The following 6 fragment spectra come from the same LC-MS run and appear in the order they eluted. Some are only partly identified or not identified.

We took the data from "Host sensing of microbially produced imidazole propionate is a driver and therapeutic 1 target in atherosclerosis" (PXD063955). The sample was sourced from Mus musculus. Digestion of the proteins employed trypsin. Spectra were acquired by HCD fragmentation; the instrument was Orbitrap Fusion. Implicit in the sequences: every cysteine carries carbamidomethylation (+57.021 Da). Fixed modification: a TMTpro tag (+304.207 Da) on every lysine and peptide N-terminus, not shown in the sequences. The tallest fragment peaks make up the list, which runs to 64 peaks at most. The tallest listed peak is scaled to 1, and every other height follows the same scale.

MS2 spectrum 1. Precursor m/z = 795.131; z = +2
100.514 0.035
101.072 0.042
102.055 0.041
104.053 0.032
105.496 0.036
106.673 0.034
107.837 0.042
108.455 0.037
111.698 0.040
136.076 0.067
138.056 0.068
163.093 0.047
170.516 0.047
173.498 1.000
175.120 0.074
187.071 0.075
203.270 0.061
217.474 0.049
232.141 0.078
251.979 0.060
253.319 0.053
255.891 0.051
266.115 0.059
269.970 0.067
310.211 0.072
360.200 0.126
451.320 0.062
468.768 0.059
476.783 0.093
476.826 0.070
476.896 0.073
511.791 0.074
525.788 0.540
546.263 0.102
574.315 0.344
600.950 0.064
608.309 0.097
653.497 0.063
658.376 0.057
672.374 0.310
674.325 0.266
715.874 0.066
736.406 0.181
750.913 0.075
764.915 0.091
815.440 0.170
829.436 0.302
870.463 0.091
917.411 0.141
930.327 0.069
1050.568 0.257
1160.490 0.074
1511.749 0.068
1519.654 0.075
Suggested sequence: none found

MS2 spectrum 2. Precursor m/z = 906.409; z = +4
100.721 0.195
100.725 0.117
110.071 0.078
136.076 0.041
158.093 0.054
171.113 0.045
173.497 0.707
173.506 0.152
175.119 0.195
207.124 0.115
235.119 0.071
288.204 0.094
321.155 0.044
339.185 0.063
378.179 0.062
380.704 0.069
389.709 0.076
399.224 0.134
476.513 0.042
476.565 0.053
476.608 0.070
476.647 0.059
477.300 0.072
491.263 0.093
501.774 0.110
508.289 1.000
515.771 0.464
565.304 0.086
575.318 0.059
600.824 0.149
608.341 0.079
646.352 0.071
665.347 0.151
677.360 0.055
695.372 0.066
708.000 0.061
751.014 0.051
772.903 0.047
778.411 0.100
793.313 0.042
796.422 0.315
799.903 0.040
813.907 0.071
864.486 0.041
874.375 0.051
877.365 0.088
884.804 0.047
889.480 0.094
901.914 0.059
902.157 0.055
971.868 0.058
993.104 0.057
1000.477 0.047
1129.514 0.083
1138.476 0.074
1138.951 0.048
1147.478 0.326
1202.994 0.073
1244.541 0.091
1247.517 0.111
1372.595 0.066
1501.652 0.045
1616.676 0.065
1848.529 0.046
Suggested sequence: no peptide assigned

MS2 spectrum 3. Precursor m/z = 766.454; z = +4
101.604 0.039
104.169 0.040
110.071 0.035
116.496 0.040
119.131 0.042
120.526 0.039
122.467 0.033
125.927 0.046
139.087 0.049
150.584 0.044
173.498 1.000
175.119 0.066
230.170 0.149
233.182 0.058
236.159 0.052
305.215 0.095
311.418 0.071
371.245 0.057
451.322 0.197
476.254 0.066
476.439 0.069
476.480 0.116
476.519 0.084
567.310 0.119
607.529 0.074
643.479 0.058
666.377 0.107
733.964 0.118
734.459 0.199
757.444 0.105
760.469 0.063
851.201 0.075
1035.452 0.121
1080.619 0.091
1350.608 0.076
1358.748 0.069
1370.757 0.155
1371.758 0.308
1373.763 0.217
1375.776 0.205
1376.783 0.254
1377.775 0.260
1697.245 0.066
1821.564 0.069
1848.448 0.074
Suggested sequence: unidentified

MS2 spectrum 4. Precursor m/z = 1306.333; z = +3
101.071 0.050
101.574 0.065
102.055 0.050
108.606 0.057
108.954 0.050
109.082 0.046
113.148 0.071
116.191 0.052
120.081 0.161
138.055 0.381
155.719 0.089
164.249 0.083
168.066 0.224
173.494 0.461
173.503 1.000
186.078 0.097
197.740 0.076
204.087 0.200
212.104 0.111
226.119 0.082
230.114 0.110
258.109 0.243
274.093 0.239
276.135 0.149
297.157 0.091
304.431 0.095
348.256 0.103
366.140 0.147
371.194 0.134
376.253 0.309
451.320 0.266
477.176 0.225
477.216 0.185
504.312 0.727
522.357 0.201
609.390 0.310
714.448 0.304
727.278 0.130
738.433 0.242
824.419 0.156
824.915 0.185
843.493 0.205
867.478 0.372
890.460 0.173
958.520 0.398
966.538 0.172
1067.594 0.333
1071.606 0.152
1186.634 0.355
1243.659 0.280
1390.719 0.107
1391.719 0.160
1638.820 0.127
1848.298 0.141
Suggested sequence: unknown
Seems to contain ions of: AQPLEDLDGFQELFQTPAGANDSVTVEESAK (3+, m/z 1305.67): y1 451.320, b2 504.312, y2 522.357, y3 609.390, b4 714.448, y4 738.433, b5 843.493, y5 867.478, b6 958.520, y6 966.538, y7 1067.594, b7 1071.606, b8 1186.634, b10 1390.719

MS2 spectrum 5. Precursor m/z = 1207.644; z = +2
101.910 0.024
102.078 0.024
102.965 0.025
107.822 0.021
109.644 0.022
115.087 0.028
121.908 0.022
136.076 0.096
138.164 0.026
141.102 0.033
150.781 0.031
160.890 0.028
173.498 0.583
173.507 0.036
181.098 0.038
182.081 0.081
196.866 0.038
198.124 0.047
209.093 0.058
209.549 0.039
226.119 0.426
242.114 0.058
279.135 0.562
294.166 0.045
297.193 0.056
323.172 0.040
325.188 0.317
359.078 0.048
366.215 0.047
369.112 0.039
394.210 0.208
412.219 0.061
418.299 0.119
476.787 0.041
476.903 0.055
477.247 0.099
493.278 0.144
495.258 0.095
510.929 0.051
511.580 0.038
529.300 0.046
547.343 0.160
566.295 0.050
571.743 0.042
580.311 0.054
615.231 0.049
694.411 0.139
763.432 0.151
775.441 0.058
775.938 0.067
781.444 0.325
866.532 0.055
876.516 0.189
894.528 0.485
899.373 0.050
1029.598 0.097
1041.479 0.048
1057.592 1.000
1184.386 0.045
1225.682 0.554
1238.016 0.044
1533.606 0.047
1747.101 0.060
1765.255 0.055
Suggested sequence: unknown

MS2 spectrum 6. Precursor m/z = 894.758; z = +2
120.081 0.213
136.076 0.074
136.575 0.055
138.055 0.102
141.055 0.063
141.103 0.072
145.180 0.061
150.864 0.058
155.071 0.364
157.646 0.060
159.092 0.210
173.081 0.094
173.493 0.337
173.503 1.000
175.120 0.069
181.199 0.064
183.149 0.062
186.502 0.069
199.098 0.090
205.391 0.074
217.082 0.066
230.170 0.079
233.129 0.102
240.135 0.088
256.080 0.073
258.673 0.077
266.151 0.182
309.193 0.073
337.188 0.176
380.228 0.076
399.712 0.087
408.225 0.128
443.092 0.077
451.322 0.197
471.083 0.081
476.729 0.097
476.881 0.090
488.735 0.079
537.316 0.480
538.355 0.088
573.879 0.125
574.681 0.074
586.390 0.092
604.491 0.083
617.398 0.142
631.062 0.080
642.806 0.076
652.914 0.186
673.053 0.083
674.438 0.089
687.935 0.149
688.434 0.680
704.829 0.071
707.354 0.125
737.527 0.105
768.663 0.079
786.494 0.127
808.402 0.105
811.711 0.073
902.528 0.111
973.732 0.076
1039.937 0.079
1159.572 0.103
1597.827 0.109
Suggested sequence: none found